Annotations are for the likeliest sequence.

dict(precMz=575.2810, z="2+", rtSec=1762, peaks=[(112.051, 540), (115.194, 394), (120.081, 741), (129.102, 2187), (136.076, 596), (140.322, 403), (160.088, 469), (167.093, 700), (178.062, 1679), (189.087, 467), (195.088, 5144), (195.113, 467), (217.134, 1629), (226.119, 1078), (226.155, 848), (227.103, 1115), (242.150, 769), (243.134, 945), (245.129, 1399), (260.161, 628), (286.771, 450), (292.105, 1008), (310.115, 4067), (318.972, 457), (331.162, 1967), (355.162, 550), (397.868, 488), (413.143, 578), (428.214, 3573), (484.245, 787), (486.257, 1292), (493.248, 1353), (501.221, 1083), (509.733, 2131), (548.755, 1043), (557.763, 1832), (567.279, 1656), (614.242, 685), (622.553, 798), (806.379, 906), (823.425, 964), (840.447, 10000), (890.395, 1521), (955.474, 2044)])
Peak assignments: a2 167.093; b2 195.088; int(PK) 226.155; int(EP) 227.103; y2-18 242.150; y2-17 243.134; y2 260.161; b3-18 292.105; b3 310.115; int(PEQ) 355.162; y4 486.257; b9-17^2 501.221; b9^2 509.733; y7-17 823.425; y7 840.447; b8 890.395; y8 955.474
Sequences that fit:
* GHDPKEPEQL (99%)
PTMs: none; Chemical formula: C49H76N14O18; Monoisotopic mass: 1148.5462 Da; Source protein: Heterogeneous nuclear ribonucleoprotein A3 (HNRNPA3, P51991); Residues: 25-34; Protein's organism: Homo sapiens; Observed mass: 1148.547 Da

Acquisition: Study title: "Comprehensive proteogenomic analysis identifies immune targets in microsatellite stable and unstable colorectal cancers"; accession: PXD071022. Sample source (organism): Homo sapiens. Conditions of this sample: material: primary tumor tissue (colon); clinical group: colorectal adenocarcinoma; extract: HLA class I peptides (W6/32 immunoprecipitation). The peptides were not produced by a protease digestion step. Measurements were performed with Orbitrap Ascend as the instrument.